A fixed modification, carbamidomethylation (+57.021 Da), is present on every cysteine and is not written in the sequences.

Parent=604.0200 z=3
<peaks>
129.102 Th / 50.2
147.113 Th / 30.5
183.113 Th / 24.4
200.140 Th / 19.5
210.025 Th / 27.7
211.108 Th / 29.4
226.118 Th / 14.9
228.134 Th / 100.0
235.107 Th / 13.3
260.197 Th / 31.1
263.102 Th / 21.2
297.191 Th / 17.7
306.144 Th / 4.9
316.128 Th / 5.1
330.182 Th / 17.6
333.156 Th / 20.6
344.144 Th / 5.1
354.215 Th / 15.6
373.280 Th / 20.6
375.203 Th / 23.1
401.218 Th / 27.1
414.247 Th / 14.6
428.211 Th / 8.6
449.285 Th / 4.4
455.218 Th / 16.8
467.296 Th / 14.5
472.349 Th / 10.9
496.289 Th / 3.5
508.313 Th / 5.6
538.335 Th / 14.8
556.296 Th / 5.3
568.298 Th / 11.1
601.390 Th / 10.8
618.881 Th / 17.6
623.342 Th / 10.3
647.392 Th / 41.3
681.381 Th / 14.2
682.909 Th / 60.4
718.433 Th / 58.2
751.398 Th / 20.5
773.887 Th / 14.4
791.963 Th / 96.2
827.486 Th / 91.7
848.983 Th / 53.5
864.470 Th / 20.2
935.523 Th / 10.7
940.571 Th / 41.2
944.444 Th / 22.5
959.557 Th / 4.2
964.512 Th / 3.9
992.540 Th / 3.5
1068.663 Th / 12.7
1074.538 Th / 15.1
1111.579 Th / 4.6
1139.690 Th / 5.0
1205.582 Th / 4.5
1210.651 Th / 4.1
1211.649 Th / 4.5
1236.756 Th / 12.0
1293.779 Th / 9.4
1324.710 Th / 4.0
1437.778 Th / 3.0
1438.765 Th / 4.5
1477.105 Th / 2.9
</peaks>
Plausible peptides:
1. INFAAGPAKLPEEVLLK	99%
Modified residues: none
Matched intensity: 71%
Backbone bonds with an ion: 14 of 16
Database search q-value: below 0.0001
From protein: Probable phosphoserine aminotransferase (F26H9.5, P91856)
Residues: 8-24
Protein's organism: Caenorhabditis elegans
Residues whose order the peaks leave open: P7-A8, P11-E12
Ions assigned:
129.102,y1-H2O
147.113,y1
200.140,a2
211.108,b2-NH3
226.118,int(AGP)
228.134,b2
260.197,y2
297.191,int(PAK)
333.156,int(NFA)
354.215,int(GPAK)
373.280,y3
375.203,b3
414.247,y7++
472.349,y4
568.298,int(PEEVL)
601.390,y5
618.881,y11++
647.392,y12++
681.381,int(PEEVLL)
682.909,y13++
718.433,y14++
791.963,y15++
827.486,y7
848.983,y16++
940.571,y8
1068.663,y9
1236.756,y11
1293.779,y12
1437.778,b14

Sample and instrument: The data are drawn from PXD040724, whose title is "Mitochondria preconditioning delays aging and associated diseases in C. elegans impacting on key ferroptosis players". In terms of species, the sample is from Caenorhabditis elegans. Sample conditions: material: whole worms; extract: tryptic digest of worm lysate. The digesting enzyme was trypsin. Instrument: Q Exactive.